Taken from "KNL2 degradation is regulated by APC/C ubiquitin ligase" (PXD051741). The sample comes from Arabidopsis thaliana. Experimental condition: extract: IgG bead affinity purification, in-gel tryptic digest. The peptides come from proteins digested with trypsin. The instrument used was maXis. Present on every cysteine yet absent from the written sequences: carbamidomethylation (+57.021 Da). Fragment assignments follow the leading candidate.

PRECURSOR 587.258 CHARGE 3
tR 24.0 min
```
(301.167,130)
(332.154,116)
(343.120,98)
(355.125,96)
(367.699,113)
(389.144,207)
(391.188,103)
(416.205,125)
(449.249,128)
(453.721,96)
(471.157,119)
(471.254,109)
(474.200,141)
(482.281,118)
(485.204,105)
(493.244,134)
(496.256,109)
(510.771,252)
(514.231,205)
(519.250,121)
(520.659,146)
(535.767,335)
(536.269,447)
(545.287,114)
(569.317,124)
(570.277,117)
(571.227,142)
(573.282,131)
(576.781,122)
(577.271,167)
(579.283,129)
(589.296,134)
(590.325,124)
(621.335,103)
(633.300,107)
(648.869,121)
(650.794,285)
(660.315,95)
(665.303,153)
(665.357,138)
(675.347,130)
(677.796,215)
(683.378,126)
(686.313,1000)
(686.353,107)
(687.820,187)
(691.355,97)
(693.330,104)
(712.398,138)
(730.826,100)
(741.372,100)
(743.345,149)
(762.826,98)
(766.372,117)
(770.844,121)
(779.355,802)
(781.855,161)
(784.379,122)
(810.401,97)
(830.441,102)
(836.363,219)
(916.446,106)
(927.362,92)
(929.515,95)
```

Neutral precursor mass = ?
First m/z − 1.00728, then × 3: 1758.752 Da.

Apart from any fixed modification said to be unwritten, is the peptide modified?
The answer is no.

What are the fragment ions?
389.144 is b_3 | 482.281 is y_4 | 535.767 is y_9++ | 536.269 is y_9++ 13C | 569.317 is y_5 | 650.794 is y_11++ | 677.796 is y_12-NH3++ | 686.313 is y_12++ | 770.844 is y_13-NH3++ | 779.355 is y_13++

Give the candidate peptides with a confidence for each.
- SDWADDERDTSHGLR (0.99)

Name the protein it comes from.
Uncharacterized protein (AXX17_At3g44550, A0A178V8C7), residues 282 to 296 (shared; other genes: 5).

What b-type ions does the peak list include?
b3.

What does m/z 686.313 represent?
The peak at m/z 686.313 belongs to y_12++, i.e. the last 12 residues (ADDERDTSHGLR), charge 2+.